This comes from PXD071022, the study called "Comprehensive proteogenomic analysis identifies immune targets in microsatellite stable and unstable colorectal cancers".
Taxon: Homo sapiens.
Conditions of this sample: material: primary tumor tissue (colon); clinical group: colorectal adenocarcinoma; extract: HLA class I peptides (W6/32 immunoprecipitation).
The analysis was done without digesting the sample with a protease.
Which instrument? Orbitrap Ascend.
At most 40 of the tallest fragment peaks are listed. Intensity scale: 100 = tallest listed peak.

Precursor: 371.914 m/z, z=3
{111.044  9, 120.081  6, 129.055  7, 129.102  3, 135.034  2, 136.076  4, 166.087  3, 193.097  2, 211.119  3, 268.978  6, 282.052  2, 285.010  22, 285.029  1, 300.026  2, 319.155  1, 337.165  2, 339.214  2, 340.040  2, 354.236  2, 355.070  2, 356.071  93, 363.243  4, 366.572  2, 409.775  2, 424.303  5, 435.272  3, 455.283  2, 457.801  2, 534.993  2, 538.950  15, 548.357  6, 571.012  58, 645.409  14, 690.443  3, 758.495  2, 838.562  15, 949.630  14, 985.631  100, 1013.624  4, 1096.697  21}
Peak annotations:
y1 +F: 166.09
y3 +RL: 435.27
y4 +L: 548.36
y5 +P: 645.41
y6 +L: 758.50
y7++ +R: 457.80
y8 +A: 985.63
b3-NH3: 339.21
b7-NH3++: 409.78
imm. F: 120.08
Suggested sequence: KARLPLRLF 99%
Modified residues: none | Monoisotopic mass: 1112.7182 Da | Cleavages seen: 7 of 8 | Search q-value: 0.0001 | From protein: Stearoyl-CoA desaturase (SCD, O00767) | Protein's organism: Homo sapiens | Precursor neutral mass: 1112.720 Da